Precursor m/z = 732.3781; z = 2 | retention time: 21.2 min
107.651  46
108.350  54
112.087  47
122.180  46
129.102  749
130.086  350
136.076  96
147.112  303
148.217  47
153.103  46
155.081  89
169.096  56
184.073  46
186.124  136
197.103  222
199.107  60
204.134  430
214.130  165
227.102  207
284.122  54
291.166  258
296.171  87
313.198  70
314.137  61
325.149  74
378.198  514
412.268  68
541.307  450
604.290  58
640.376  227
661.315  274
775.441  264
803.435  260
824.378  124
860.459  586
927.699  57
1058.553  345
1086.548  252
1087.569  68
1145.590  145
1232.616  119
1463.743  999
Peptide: GRVVEVYGPESSGK (confident, 99%)
Modifications: none; Molecular formula: C63H102N18O22; Monoisotopic mass: 1462.7416 Da; Precursor mass error: +0.0 ppm; Matched intensity: 88%; Bonds covered: 11 of 13; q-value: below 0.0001; Precursor neutral mass: 1462.742 Da; Residues whose order the peaks leave open: G1-R2, P9-E10
Fragment ions: 1463.74 precursor; 129.10 y1-H2O; 860.46 b8; 378.20 y4; 541.31 b5; 204.13 y2; 130.09 y1-NH3; 147.11 y1; 661.32 y7; 775.44 a7; 803.44 b7; 291.17 y3; 1086.55 b10; 640.38 b6; 197.10 b2-NH3; 227.10 int PE; 214.13 b2; 186.12 y2-H2O; 824.38 y8; 1232.62 y12-H2O; 136.08 imm Y; 155.08 int GP; 296.17 b3-NH3; 313.20 b3; 412.27 b4; 314.14 int PES; 199.11 int PE-CO; 604.29 y6; 284.12 int GPE; 112.09 imm R-NH3

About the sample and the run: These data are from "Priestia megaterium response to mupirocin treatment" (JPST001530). Origin (species): Priestia megaterium NBRC 15308 = ATCC 14581. Sample details: strain: NBRC 15308 (ATCC 14581). Proteins were proteolysed with trypsin. MS instrument: Q Exactive.